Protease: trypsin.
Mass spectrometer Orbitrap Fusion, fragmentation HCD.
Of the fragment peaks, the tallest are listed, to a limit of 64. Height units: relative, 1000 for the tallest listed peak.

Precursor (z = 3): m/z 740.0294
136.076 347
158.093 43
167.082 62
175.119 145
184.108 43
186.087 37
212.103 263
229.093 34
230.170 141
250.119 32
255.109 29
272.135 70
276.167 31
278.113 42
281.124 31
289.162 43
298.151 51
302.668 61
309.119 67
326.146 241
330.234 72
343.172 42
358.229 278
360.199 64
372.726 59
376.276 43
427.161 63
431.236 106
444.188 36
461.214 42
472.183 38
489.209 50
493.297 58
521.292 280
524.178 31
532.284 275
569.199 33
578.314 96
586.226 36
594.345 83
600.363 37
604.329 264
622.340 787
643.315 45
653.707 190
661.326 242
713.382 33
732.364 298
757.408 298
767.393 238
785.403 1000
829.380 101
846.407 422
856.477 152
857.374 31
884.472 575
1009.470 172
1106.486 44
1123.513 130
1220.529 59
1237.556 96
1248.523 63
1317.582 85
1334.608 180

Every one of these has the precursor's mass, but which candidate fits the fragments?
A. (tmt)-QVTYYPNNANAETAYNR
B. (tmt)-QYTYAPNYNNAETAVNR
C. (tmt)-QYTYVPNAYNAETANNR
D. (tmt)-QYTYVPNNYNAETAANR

D
b and y ions matched: 8 for A, 6 for B, 10 for C and 17 for D.

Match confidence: almost certain, 99%
Explained peaks: y1 (175.119); y2 (289.162); y3 (360.199); y4 (431.236); y5 (532.284); y6 (661.326); y7 (732.364); y8 (846.407); y9 (1009.470); y10 (1123.513); y11 (1237.556); y12 (1334.608); b1 (358.229); b2 (521.292); b3 (622.340); b4 (785.403); b5 (884.472); y1-NH3 (158.093); y2-NH3 (272.135); y3-NH3 (343.172); y6-H2O (643.315); y8-NH3 (829.380); y10-NH3 (1106.486); y11-NH3 (1220.529); y12-NH3 (1317.582); b3-H2O (604.329); b4-H2O (767.393); a1 (330.234); a2 (493.297); a3 (594.345); a4 (757.408); a5 (856.477); internal PN-CO (184.108); internal NA (186.087); internal PN (212.103); internal NN (229.093); internal NY-CO (250.119); internal NY (278.113); internal PNN (326.146); internal PNNY (489.209); imm Y (136.076); whole tag (230.170)